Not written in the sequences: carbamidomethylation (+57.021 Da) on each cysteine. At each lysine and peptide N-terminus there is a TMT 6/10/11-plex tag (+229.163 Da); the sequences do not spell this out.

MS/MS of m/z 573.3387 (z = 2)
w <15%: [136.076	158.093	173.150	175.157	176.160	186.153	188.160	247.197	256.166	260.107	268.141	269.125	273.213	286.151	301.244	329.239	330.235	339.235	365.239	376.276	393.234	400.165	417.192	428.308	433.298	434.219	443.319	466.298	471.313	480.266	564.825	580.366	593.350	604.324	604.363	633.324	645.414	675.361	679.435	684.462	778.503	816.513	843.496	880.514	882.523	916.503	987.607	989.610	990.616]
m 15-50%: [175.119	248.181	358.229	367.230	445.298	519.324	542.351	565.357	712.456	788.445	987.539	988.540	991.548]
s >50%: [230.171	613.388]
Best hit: QIAAVMQR
Reliability: confident, 99%
Other contenders: nothing close
Modified residues: only the fixed ones
Calculated monoisotopic mass: 1144.6590 Da
Mass error: +3.4 ppm
Cleavages seen: 7 of 7
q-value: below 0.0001
Neutral mass: 1144.663 Da
Assigned peaks:
158.093 y_1-NH3+
175.119 y_1+
230.171 whole tag
256.166 int. IAA
286.151 y_2-NH3+
330.235 a_1+
358.229 b_1+
417.192 y_3-NH3+
434.219 y_3+
443.319 a_2+
471.313 b_2+
542.351 b_3+
564.825 precursor-NH3++
604.324 y_5+
613.388 b_4+
675.361 y_6+
684.462 a_5+
712.456 b_5+
788.445 y_7+
843.496 b_6+

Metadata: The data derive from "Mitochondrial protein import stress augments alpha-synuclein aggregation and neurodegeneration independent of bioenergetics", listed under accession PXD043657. This one is from Mus musculus. Conditions of this sample: material: spinal cord, Triton X-100 insoluble fraction; extract: 0.5% Triton X-100 insoluble fraction. Protein cleavage by trypsin. Analysis was carried out on Orbitrap Fusion Lumos.